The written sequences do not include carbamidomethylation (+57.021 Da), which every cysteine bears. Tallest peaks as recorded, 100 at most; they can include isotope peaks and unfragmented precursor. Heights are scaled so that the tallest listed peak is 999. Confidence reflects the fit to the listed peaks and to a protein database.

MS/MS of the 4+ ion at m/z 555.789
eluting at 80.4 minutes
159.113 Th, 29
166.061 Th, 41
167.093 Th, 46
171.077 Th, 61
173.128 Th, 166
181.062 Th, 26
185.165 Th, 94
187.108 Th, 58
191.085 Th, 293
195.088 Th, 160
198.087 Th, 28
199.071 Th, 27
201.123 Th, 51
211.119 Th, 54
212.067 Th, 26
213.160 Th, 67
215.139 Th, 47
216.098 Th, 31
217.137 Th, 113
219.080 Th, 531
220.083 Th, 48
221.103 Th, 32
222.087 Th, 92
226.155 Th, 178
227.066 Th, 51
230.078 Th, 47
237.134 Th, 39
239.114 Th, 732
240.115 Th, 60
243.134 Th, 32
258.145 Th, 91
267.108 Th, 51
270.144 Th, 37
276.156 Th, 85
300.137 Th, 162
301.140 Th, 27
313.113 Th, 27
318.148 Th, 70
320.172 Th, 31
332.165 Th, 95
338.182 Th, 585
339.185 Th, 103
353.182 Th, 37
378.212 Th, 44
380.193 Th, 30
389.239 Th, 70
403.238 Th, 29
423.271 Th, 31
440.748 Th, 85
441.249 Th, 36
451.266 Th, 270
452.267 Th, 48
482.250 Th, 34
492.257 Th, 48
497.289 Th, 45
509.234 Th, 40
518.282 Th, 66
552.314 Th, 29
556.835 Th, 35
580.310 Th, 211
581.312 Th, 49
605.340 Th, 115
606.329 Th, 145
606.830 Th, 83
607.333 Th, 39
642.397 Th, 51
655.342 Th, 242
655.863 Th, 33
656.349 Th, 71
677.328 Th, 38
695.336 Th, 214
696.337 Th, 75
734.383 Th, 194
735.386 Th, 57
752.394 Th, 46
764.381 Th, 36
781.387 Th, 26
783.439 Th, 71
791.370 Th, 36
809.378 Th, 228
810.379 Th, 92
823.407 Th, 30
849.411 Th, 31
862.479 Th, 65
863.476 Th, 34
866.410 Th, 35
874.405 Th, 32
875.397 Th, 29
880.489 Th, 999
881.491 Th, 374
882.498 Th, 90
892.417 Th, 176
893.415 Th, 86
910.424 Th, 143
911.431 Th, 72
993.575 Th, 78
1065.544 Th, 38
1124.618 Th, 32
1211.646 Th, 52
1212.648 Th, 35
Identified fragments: 276.156 [y2], 389.239 [y3], 518.282 [y4], 655.342 [y5], 783.439 [y6], 880.489 [y7], 440.748 [y7^2+], 993.575 [y8], 497.289 [y8^2+], 1124.618 [y9], 1211.646 [y10], 606.329 [y10^2+], 655.863 [y11^2+], 239.114 [b2], 338.182 [b3], 451.266 [b4], 580.310 [b5], 695.336 [b6], 809.378 [b7], 910.424 [b8], 258.145 [y2-H2O], 862.479 [y7-H2O], 221.103 [b2-H2O], 320.172 [b3-H2O], 677.328 [b6-H2O], 791.370 [b7-H2O], 892.417 [b8-H2O], 211.119 [a2], 423.271 [a4], 552.314 [a5], 781.387 [a7], 159.113 [internal VS-CO], 173.128 [internal TV-CO], 185.165 [internal VL-CO], 187.108 [internal VS], 191.085 [internal SM-CO], 198.087 [internal NT-H2O], 201.123 [internal TV], 213.160 [internal VL], 215.139 [internal LE-CO], 216.098 [internal NT], 219.080 [internal SM], 226.155 [internal PK], 230.078 [internal DN], 237.134 [internal HV], 243.134 [internal LE], 267.108 [internal HE], 300.137 [internal VSM-H2O], 318.148 [internal VSM], 332.165 [internal SMI], 380.193 [internal HEL], 492.257 [internal PKHE], 509.234 [internal HELE], 605.340 [internal PKHEL], 734.383 [internal PKHELE], 220.083 [internal SM isotope], 240.115 [b2 isotope], 301.140 [internal VSM-H2O isotope], 339.185 [b3 isotope], 441.249 [y7^2+ isotope], 452.267 [b4 isotope], 581.312 [b5 isotope], 606.830 [y10^2+ isotope], 607.333 [y10^2+ 2nd isotope], 656.349 [y5 isotope], 696.337 [b6 isotope], 735.386 [internal PKHELE isotope], 810.379 [b7 isotope], 863.476 [y7-H2O isotope], 881.491 [y7 isotope], 882.498 [y7 2nd isotope], 893.415 [b8-H2O isotope], 911.431 [b8 isotope], 1212.648 [y10 isotope]
Peptide: THVLEDNTVSMIPKHELEK
Confidence: very high, 99%
Runners-up: nothing close
Elemental formula: C96H158N26O32S
Cleavages seen: 16 of 18
Taxon: Leishmania tarentolae
Order not fixed by the main ion series: T1-H2, E18-K19

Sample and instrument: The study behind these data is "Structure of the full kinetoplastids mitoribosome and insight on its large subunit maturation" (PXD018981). Species listed for the study: Leishmania tarentolae and Trypanosoma cruzi cruzi. The protein sample was treated with trypsin for digestion. Instrument = Q Exactive; fragmentation = HCD.